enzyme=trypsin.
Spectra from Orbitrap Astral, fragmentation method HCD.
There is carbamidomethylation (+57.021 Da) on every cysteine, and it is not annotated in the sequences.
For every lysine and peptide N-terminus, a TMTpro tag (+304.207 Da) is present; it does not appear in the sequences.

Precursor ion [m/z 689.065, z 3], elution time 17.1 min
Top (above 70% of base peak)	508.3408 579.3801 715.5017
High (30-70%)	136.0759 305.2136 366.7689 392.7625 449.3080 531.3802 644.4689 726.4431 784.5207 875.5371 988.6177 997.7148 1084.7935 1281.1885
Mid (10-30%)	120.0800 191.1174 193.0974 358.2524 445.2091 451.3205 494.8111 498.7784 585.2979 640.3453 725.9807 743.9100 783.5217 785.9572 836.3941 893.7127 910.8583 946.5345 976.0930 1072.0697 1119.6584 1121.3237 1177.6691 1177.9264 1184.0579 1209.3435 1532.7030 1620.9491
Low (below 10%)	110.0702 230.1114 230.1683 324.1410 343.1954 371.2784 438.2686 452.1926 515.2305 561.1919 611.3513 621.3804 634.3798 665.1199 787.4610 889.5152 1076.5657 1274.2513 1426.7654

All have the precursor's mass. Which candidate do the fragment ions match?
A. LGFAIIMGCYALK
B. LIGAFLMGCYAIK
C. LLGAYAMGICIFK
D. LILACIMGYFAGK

Candidate D. The matched b and y ions number 1 for A, 2 for B, 2 for C and 12 for D.

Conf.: 99%
Peaks accounted for: 451.3205 (y1), 508.3408 (y2), 579.3801 (y3), 726.4431 (y4), 889.5152 (y5), 946.5345 (y6), 531.3802 (b2), 644.4689 (b3), 715.5017 (b4), 875.5371 (b5), 988.6177 (b6), 1119.6584 (b7), 120.0800 (imm. F), 136.0759 (imm. Y), 305.2136 (whole tag)